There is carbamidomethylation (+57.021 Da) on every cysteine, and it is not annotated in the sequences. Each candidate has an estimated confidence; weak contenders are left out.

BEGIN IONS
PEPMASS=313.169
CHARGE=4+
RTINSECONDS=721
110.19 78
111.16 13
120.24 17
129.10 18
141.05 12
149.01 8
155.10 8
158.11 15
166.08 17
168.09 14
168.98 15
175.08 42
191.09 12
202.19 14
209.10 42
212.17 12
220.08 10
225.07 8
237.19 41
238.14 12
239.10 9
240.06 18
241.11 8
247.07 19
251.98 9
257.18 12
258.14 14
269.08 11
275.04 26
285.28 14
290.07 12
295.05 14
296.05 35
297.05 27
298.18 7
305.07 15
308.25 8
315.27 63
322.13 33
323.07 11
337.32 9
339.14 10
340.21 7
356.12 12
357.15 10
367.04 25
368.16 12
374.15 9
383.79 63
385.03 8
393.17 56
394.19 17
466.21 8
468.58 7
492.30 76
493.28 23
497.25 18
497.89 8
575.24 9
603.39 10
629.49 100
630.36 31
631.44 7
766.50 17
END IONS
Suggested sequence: QGAGAVHHVAFR (prob. 99%)
Mods: none | Elemental formula: C55H84N20O14 | Intensity explained: 52% | Bond coverage: 8 of 11 | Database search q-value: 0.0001 | Order taken from the database: Q1-A3, A5-V6
Fragment matches:
m/z 629.49: y5
m/z 110.19: imm H
m/z 492.30: y4
m/z 383.79: y6²⁺
m/z 315.27: y5²⁺
m/z 393.17: y3
m/z 175.08: y1
m/z 322.13: y2
m/z 630.36: y5 13C
m/z 493.28: y4 13C
m/z 497.25: y9²⁺
m/z 240.06: b3-NH3
m/z 394.19: y3 13C
m/z 766.50: y6
m/z 158.11: a2 or y1-NH3
m/z 168.09: b2-H2O
m/z 257.18: b3
m/z 466.21: b6-H2O
m/z 468.58: y8²⁺

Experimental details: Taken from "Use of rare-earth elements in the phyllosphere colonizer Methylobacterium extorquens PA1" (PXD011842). The sample was prepared from Methylorubrum extorquens PA1. Experimental condition: strain: PA1; material: bacterial cells; setting: in planta (Arabidopsis thaliana phyllosphere). The protease used was trypsin. The measurements used Orbitrap Fusion as the mass spectrometer and HCD for fragmentation. Fragment masses are of low resolution, good to about 0.5 m/z.